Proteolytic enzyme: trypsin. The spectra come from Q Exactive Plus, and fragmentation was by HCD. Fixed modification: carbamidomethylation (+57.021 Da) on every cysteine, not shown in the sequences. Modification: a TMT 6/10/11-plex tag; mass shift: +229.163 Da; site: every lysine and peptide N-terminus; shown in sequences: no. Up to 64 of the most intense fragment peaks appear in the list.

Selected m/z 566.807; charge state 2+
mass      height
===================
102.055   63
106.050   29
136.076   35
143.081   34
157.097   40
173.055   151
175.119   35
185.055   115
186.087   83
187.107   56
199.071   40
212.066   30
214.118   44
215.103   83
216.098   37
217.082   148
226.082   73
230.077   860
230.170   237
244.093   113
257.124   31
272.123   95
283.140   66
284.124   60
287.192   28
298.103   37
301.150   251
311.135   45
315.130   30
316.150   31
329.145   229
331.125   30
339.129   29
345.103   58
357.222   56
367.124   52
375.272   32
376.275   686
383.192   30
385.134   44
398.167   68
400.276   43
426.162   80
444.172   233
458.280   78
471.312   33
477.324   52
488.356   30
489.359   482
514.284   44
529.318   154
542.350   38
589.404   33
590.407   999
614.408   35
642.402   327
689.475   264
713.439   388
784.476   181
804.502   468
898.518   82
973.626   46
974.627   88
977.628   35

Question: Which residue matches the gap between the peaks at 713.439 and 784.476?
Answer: The gap amounts to 71.037; the matching residue is alanine (A) at residue mass 71.037.

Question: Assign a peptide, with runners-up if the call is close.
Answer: IDALAANES (confidence 99%)

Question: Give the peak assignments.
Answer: 106.050 (y1 +S); 458.280 (b2 +ID); 529.318 (b3 +A); 642.402 (b4 +L); 713.439 (b5 +A); 784.476 (b6 +A); 898.518 (b7 +N); 217.082 (y2-H2O); 331.125 (y3-H2O); 614.408 (a4); 102.055 (imm E); 230.170 (whole tag)

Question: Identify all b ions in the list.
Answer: b2, b3, b4, b5, b6 and b7.

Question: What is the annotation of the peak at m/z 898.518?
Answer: Assignment for m/z 898.518: b7, i.e. the first 7 residues (IDALAAN), charge 1+.

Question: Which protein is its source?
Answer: Ribose 5-phosphate isomerase B (rpiB, A0A6P1ZMN2), residues 147 to 155.

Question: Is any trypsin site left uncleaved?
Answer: No site was missed.